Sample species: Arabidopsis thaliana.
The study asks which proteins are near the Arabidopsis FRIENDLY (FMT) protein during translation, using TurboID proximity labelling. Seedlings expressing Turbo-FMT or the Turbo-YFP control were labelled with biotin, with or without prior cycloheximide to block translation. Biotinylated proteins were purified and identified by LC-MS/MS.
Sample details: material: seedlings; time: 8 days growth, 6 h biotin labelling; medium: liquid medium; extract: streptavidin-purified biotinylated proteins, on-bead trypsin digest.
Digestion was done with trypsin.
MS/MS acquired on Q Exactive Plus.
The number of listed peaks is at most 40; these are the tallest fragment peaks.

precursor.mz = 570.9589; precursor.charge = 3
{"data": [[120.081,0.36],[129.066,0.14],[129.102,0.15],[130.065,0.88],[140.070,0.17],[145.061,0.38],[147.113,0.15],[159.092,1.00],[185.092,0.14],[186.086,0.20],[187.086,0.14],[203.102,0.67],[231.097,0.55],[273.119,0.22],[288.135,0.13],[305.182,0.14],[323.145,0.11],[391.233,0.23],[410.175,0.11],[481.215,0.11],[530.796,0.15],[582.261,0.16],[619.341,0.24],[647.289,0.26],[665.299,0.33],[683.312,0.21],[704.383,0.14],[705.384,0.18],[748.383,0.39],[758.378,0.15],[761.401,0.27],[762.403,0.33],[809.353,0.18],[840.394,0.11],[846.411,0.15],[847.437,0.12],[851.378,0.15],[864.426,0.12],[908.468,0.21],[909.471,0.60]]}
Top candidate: VNDHPISTVESNLSAK
Estimated confidence: 0.90
Modified residues: none
Calculated mass: 1709.8584 Da
Intensity explained: 13%
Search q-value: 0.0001
Observed mass: 1709.855 Da
Peak annotations:
147.11	y(1)
305.18	y(3)
619.34	y(6)
748.38	y(7)
864.43	b(8)
129.10	y(1)-H2O
846.41	b(8)-H2O